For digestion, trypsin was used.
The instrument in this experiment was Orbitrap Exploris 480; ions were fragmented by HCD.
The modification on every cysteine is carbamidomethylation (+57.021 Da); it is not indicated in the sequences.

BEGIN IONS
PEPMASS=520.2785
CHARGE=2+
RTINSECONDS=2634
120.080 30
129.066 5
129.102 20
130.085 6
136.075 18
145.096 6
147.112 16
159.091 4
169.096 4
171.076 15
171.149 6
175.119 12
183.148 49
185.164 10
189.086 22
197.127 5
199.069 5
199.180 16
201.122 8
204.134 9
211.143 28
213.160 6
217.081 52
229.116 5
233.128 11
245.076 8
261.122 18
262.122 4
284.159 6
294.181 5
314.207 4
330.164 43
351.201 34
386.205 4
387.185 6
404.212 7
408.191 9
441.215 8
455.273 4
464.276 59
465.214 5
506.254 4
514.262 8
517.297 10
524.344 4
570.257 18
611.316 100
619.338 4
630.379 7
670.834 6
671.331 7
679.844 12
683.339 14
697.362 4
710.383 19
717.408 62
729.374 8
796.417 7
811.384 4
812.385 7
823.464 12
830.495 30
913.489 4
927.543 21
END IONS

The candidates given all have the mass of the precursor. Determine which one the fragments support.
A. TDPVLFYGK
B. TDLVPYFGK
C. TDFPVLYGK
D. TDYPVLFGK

Option B.

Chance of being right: 99%
Annotation:
120.080,immonium F
129.102,y(1)-H2O
130.085,y(1)-NH3
136.075,immonium Y
147.112,y(1)
189.086,a(2)
199.069,b(2)-H2O
204.134,y(2)
217.081,b(2)
330.164,b(3)
351.201,y(3)
408.191,internal PYF
465.214,internal PYFG
514.262,y(4)
611.316,y(5)
671.331,b(6)-H2O
710.383,y(6)
823.464,y(7)